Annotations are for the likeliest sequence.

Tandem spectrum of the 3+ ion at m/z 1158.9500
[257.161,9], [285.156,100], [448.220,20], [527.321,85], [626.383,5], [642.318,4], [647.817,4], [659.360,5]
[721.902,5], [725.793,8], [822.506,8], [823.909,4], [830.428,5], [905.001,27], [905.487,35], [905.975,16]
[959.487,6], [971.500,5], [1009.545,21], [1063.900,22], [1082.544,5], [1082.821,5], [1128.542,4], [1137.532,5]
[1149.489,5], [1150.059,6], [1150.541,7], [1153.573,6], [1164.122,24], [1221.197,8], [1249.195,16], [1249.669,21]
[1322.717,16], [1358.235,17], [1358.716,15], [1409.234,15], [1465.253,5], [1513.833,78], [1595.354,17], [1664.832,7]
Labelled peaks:
257.161 → a3
285.156 → b3
448.220 → b4
527.321 → y5
626.383 → y6
822.506 → y8
830.428 → b8
959.487 → b9-H2O
1063.900 → y29+++
1164.122 → y21++
1249.195 → y23++
1322.717 → y24++
1358.235 → y25++
1465.253 → b27-H2O++
1513.833 → y28++
1595.354 → y29++
Best match: NGIYPLTAFGLPRPQQPQQEEVTSPVVPPSVK selected as M+1
ID confidence: 0.75
Next best: none

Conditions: The sample is from Homo sapiens. Sample conditions: material: glioblastoma cell line cells. Dissociation method: HCD.